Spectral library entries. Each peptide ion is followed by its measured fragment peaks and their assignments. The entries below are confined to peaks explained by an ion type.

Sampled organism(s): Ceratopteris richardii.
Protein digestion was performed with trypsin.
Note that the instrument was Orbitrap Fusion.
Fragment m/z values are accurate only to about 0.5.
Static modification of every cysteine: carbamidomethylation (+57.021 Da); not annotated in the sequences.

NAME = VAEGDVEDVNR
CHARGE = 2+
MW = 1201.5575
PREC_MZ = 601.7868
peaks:
> 272.09: 254 y2-NH3 or a3
> 388.14: 257 y3
> 472.24: 303 b5
> 503.25: 394 y4
> 507.93: 250 y9-H2O++
> 516.64: 667 y9++
> 552.51: 653 y10++
> 571.36: 371 b6
> 592.48: 699 parent-H2O++
> 632.32: 999 y5
> 633.24: 494 y5 13C
> 731.30: 560 y6
> 732.36: 293 y6 13C
> 846.48: 291 y7
> 903.48: 679 y8
> 904.52: 487 y8 13C
> 1032.52: 556 y9
> 1103.50: 175 y10
Probability: 0.99

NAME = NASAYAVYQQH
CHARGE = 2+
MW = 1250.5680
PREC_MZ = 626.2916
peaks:
> 326.19: 178 b4-H2O
> 412.27: 193 y3
> 490.18: 124 b5-NH3 or y8++
> 507.25: 205 b5
> 533.71: 82 y9++
> 561.19: 205 b6-NH3
> 575.21: 806 y4
> 576.18: 234 y4 13C
> 578.34: 173 b6
> 617.00: 999 parent-H2O++
> 660.38: 260 b7-NH3
> 674.31: 442 y5
> 675.28: 128 y5 13C
> 677.31: 436 b7
> 678.35: 86 b7 13C
> 745.36: 468 y6
> 746.37: 177 y6 13C
> 823.43: 119 b8-NH3
> 840.40: 219 b8
> 841.39: 84 b8 13C
> 908.44: 549 y7
> 909.43: 196 y7 13C
> 968.56: 99 b9
> 979.49: 310 y8
> 1066.48: 351 y9
> 1067.53: 153 y9 13C
> 1096.58: 98 b10
Probability: 0.99